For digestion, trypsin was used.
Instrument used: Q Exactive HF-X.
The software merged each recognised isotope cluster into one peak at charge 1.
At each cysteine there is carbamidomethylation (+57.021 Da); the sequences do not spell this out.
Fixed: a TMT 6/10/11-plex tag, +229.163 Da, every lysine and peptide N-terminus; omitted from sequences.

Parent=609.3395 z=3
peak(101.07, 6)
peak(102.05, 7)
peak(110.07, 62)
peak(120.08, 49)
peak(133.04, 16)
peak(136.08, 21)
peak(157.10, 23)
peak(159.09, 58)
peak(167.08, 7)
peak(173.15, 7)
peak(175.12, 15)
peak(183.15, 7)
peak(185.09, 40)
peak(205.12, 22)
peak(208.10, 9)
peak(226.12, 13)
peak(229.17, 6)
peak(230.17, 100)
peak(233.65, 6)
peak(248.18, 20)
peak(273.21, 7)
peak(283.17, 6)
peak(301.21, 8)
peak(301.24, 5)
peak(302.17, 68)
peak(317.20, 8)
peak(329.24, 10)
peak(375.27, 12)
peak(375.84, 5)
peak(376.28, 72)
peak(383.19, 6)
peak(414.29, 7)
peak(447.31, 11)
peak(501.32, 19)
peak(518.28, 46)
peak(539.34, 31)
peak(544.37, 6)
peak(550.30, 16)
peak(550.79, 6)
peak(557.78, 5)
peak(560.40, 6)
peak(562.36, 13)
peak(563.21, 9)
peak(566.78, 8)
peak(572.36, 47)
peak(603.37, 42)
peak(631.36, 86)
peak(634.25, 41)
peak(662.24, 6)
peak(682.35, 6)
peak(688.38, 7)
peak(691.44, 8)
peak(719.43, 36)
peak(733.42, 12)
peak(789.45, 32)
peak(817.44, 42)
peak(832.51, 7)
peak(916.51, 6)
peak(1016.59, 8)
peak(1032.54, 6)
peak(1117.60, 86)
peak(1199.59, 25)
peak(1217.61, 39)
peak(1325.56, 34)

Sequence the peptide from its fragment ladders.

Charge 3+ and m/z 609.3395 put the neutral mass of the precursor at 1824.997 Da.

y fragments, read from the C-terminus, starting with one water and one proton (19.018):
y1 376.28: +357.26 = K(+229.16)
y2 562.36: +186.08 = W
y4 733.42: +171.06 = a gap that may be G + N (this step gives no order)
Gap from the last y ion to MH+: 1092.58 = residues not identified by this step

b series from the N-terminal end, starting value H+ (1.007):
b1 301.21: +300.20 = A with the terminal +229.16
b2 414.29: +113.08 = L/I
b3 501.32: +87.03 = S
b4 572.36: +71.04 = A
b5 719.43: +147.07 = F
b6 832.51: +113.08 = L/I

b 832.51 plus y 733.42 differs from the neutral mass plus two protons by 261.08 = a gap that may be C(+57.02) + T, or M(+15.99) + N (this step gives no order)

Result: ALSAFL[261.08 Da][171.06 Da]WK, incomplete where a mass is shown. L stands for leucine or isoleucine, which have the same mass.

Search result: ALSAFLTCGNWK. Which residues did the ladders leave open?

TC[Carbamidomethyl] accounts for the 261.08 gap (calc. 261.078).
GN accounts for the 171.06 gap (calc. 171.064).
Total: 1824.996 Da calculated, 1824.997 Da from the precursor.

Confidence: 99%
Assignments:
376.28  y(1)
562.36  y(2)
733.42  y(4)
301.21  b(1)
414.29  b(2)
501.32  b(3)
572.36  b(4)
719.43  b(5)
832.51  b(6)
273.21  a(1)
544.37  a(4)
691.44  a(5)
120.08  imm(F)
133.04  imm(C(cam))
159.09  imm(W)
230.17  tag ion